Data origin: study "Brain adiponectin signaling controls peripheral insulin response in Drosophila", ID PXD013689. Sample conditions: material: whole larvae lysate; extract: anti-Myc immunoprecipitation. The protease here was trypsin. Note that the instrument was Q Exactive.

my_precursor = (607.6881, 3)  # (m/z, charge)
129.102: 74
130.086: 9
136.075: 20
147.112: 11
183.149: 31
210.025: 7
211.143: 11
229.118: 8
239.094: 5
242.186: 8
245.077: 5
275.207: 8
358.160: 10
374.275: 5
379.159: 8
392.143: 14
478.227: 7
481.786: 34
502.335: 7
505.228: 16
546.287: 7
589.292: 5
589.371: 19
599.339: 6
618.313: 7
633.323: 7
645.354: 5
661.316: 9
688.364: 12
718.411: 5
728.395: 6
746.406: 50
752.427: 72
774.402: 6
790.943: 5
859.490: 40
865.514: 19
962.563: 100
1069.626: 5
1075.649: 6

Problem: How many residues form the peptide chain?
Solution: A total of 15 residues.

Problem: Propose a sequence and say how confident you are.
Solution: {"IKLDEFLPIYSQVKK": "99%"}

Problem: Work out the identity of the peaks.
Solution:
| m/z | ion |
|---|---|
| 147.112 | y1 +K |
| 275.207 | y2 +K |
| 374.275 | y3 +V |
| 502.335 | y4 +Q |
| 589.371 | y5 +S |
| 752.427 | y6 +Y |
| 865.514 | y7 +I |
| 962.563 | y8 +P |
| 481.786 | y8++ |
| 1075.649 | y9 +L |
| 242.186 | b2 +IK |
| 599.339 | b5 +LDE |
| 746.406 | b6 +F |
| 859.490 | b7 +L |
| 1069.626 | b9 +PI |
| 129.102 | y1-H2O |
| 130.086 | y1-NH3 |
| 728.395 | b6-H2O |
| 718.411 | a6 |
| 183.149 | int(LP-CO) |
| 211.143 | int(LP) |
| 229.118 | int(LD) |
| 245.077 | int(DE) |
| 358.160 | int(LDE) |
| 379.159 | int(YSQ) |
| 392.143 | int(DEF) |
| 478.227 | int(YSQV) |
| 505.228 | int(LDEF) |
| 688.364 | int(PIYSQV) |
| 136.075 | imm(Y) |

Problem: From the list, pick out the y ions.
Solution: y1, y2, y3, y4, y5, y6, y7, y8 and y9.

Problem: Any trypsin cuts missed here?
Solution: missed=2; after K2 and K14.

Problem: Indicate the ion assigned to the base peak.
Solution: The signal at m/z 962.563 is annotated y8: the last 8 residues (PIYSQVKK), charge 1+.